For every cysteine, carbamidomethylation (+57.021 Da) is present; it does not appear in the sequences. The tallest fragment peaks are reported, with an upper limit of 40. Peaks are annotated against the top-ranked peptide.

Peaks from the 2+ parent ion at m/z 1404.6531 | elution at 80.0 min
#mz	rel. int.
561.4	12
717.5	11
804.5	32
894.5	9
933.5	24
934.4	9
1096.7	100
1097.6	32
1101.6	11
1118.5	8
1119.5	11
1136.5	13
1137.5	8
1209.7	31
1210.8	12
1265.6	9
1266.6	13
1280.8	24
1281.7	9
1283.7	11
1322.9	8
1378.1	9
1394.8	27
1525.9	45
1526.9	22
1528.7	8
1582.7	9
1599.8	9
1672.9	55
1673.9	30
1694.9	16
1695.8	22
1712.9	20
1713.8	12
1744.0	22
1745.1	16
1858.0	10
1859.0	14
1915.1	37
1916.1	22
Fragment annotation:
y5: 561.4
y7: 717.5
y8: 804.5
y10: 1096.7
y11: 1209.7
y12: 1280.8
y13: 1394.8
y14: 1525.9
y15: 1672.9
y16: 1744.0
y17: 1858.0
y18: 1915.1
b7: 894.5
b10: 1136.5
b11: 1283.7
b13: 1528.7
b14: 1599.8
b15: 1712.9
b8-H2O: 933.5
b10-H2O: 1118.5
b10-NH3: 1119.5
b11-H2O: 1265.6
b11-NH3: 1266.6
b14-NH3: 1582.7
b15-H2O: 1694.9
b15-NH3: 1695.8
b16-NH3: 1859.0
b8-H2O iso1: 934.4
y10 iso1: 1097.6
b10 iso1: 1137.5
y11 iso1: 1210.8
y12 iso1: 1281.7
y14 iso1: 1526.9
y15 iso1: 1673.9
b15 iso1: 1713.8
y16 iso1: 1745.1
y18 iso1: 1916.1
Top hit: GTYFFDYGNAFMNAIYESGVTEIAK
How sure: almost certain
Error: +4.5 ppm; Cleavages seen: 12 of 24; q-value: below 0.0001; Order not fixed by the main ion series: G1-Y7, Y16-E17, G19-V20, T21-K25

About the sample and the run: The specimen is from Cutibacterium granulosum DSM 20700. Enzyme used for proteolysis: trypsin. The fragmentation method was CID, and the measurements were made on Orbitrap Fusion Lumos. Fragment masses are of low resolution, good to about 0.5 m/z.